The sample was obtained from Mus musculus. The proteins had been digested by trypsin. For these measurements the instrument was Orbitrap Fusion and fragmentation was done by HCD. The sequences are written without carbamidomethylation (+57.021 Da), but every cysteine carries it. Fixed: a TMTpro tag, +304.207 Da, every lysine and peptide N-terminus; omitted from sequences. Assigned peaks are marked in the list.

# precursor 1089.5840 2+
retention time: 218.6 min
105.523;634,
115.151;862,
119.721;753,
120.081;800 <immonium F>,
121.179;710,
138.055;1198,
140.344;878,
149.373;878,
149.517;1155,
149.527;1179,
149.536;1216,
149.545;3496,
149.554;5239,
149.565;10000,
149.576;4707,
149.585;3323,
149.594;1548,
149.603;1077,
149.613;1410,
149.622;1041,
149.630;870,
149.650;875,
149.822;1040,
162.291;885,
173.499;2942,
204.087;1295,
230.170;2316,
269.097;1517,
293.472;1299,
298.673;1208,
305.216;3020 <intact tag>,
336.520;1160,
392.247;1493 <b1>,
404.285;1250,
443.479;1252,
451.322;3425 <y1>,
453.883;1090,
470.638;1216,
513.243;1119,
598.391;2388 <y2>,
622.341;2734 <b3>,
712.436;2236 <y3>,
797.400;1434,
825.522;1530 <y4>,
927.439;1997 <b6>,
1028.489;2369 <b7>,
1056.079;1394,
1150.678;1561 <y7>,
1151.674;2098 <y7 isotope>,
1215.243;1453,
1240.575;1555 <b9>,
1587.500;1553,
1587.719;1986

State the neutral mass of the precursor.
Subtract 1.00728 from the m/z and multiply the result by 2: 2177.153 Da.

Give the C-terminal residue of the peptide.
Lysine [K].

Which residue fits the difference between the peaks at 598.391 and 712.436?
gap=114.045; residue=asparagine (N); residue mass=114.043

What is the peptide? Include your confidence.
{"STESSMTPDLLNFK": "99%"}

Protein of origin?
Myosin phosphatase Rho-interacting protein (Mprip, P97434), residues 376 to 389; it is shared, with other genes numbering 1.

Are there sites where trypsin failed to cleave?
No missed cleavages.